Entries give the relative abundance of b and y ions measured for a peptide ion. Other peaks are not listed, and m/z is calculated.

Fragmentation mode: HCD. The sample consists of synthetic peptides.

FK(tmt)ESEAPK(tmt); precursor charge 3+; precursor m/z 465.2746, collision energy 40
[237.168,390] y2²⁺|[253.170,20] b2²⁺|[317.692,20] b3²⁺|[376.276,650] y1
[473.328,1000] y2|[505.334,350] b2|[544.366,140] y3|[634.376,130] b3
[673.408,40] y4|[721.408,50] b4|[760.440,20] y5|[850.451,60] b5
[921.488,10] b6

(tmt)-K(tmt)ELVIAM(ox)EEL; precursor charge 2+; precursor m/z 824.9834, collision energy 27
[132.102,36] y1|[390.187,36] y3|[521.357,393] b5²⁺|[537.222,71] y4
[556.876,393] b6²⁺|[608.260,36] y5|[630.393,322] b7²⁺|[694.915,571] b8²⁺
[716.471,36] b2|[759.436,1000] b9²⁺|[829.555,71] b3|[928.623,143] b4
[1041.707,179] b5|[1112.744,107] b6

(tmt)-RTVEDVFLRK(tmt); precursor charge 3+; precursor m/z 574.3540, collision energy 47
[193.639,20] b1²⁺|[244.163,30] b2²⁺|[266.692,20] y2²⁺|[293.697,20] b3²⁺
[323.234,40] y3²⁺|[358.219,170] b4²⁺|[376.276,800] y1|[386.271,180] b1
[396.768,30] y4²⁺|[415.732,1000] b5²⁺|[446.303,500] y5²⁺|[465.266,120] b6²⁺
[487.319,40] b2|[503.816,20] y6²⁺|[532.377,30] y2|[538.801,90] b7²⁺
[568.337,10] y7²⁺|[586.387,20] b3|[595.343,20] b8²⁺|[617.871,20] y8²⁺
[668.395,60] y9²⁺|[715.430,120] b4|[792.529,30] y4|[830.457,430] b5
[891.598,30] y5|[929.525,50] b6|[1076.594,50] b7|[1135.667,20] y7
[1189.678,30] b8|[1335.783,20] y9

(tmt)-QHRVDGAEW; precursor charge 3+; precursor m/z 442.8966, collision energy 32
[205.097,330] y1|[326.198,60] b3²⁺|[358.229,60] b1|[375.732,20] b4²⁺
[433.246,660] b5²⁺|[461.756,490] b6²⁺|[495.288,40] b2|[497.275,680] b7²⁺
[561.796,1000] b8²⁺|[922.506,20] b6|[993.543,30] b7

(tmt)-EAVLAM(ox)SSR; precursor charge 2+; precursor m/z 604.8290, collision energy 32
[175.119,540] y1|[262.151,190] y2|[349.183,100] y3|[359.213,570] b1
[430.250,480] b2|[529.318,850] b3|[642.402,1000] b4|[680.340,120] y6
[713.440,970] b5|[779.408,130] y7|[850.445,200] y8|[860.475,260] b6
[947.507,190] b7|[1034.539,170] b8

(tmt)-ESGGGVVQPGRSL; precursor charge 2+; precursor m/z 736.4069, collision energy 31
[219.134,72] y2|[359.213,619] b1|[375.235,31] y3|[446.245,227] b2
[503.266,124] b3|[529.309,608] y5|[560.288,93] b4|[617.309,113] b5
[627.344,773] b11²⁺|[657.368,258] y6|[670.860,247] b12²⁺|[716.378,536] b6
[756.436,186] y7|[815.446,516] b7|[855.505,41] y8|[912.526,72] y9
[943.505,1000] b8|[969.548,82] y10|[1026.569,196] y11|[1097.579,62] b10
[1113.601,371] y12

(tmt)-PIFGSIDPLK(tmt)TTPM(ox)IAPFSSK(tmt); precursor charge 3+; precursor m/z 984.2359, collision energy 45
[327.223,70] b1|[376.276,360] y1|[440.307,620] b2|[463.308,280] y2
[550.340,370] y3|[587.375,320] b3|[644.397,260] b4|[697.408,110] y4
[731.429,400] b5|[763.971,100] b10²⁺|[794.461,1000] y5|[814.495,60] b11²⁺
[844.513,120] b6|[865.019,50] b12²⁺|[865.498,340] y6|[891.515,20] y12²⁺
[913.545,30] b13²⁺|[959.540,940] b7|[1056.593,40] b8|[1169.677,80] b9

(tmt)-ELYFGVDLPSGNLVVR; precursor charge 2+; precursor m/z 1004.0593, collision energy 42
[175.119,400] y1|[274.187,50] y2|[359.213,1000] b1|[373.256,40] y3
[472.297,530] b2|[486.340,40] y4|[635.360,330] b3|[657.404,60] y6
[744.436,30] y7|[782.429,120] b4|[839.450,140] b5|[841.489,160] y8
[938.518,60] b6|[954.573,430] y9|[1053.545,240] b7|[1069.600,40] y10
[1166.630,70] b8|[1225.690,50] y12|[1372.758,40] y13

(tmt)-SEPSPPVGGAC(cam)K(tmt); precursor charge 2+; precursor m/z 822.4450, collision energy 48
[317.202,1000] b1|[376.276,300] y1|[446.245,760] b2|[459.257,10] y7²⁺
[507.784,10] y8²⁺|[536.306,240] y2|[543.298,160] b3|[607.344,80] y3
[630.330,150] b4|[664.365,100] y4|[721.386,290] y5|[727.382,20] b5
[820.455,80] y6|[917.508,110] y7|[1014.560,60] y8

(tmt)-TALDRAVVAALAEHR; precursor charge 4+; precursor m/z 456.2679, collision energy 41
[156.593,60] y2²⁺|[175.119,430] y1|[256.632,50] y4²⁺|[312.178,610] y2
[313.174,100] y5²⁺|[331.218,40] b1|[393.737,240] b5²⁺|[402.255,50] b2
[429.256,190] b6²⁺|[441.220,260] y3|[478.790,550] b7²⁺|[512.258,680] y4
[515.339,90] b3|[528.324,750] b8²⁺|[563.843,1000] b9²⁺|[599.361,450] b10²⁺
[625.342,150] y5|[630.366,110] b4|[655.903,30] b11²⁺|[696.379,60] y6
[767.416,20] y7|[956.573,20] b7|[1055.641,10] b8|[1126.678,30] b9
[1197.715,20] b10

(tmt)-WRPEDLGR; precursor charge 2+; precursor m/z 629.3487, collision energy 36
[175.119,560] y1|[232.140,40] y2|[345.224,1000] y3|[399.727,30] b4²⁺
[416.250,50] b1|[457.240,160] b5²⁺|[460.251,90] y4|[513.782,20] b6²⁺
[542.293,40] b7²⁺|[572.351,110] b2|[686.347,190] y6|[798.446,90] b4
[913.473,700] b5|[1026.557,30] b6|[1083.578,210] b7

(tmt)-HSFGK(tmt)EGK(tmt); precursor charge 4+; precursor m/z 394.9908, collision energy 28
[184.118,60] b1²⁺|[227.634,90] b2²⁺|[301.168,40] b3²⁺|[329.679,70] b4²⁺
[339.208,150] b5³⁺|[367.229,250] b1|[375.234,50] y6³⁺|[376.276,90] y1
[382.222,100] b6³⁺|[401.229,30] b7³⁺|[404.245,10] y7³⁺|[433.297,220] y2
[454.261,200] b2|[460.302,170] y4²⁺|[488.813,1000] y5²⁺|[508.308,70] b5²⁺
[562.340,280] y3|[605.863,30] y7²⁺

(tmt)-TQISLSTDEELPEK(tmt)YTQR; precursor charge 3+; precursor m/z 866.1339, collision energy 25
[175.119,160] y1|[331.218,60] b1|[459.276,100] b2|[462.777,260] y5²⁺
[572.361,160] b3|[575.825,380] y7²⁺|[632.367,600] y8²⁺|[696.888,210] y9²⁺
[761.409,1000] y10²⁺|[859.509,100] b6|[912.962,120] y13²⁺|[1013.021,270] y15²⁺
[1015.557,90] b14²⁺|[1069.562,130] y16²⁺|[1075.583,530] b8|[1097.088,90] b15²⁺
[1133.592,230] y17²⁺|[1150.642,430] y7|[1204.626,110] b9|[1211.641,220] b17²⁺
[1333.668,250] b10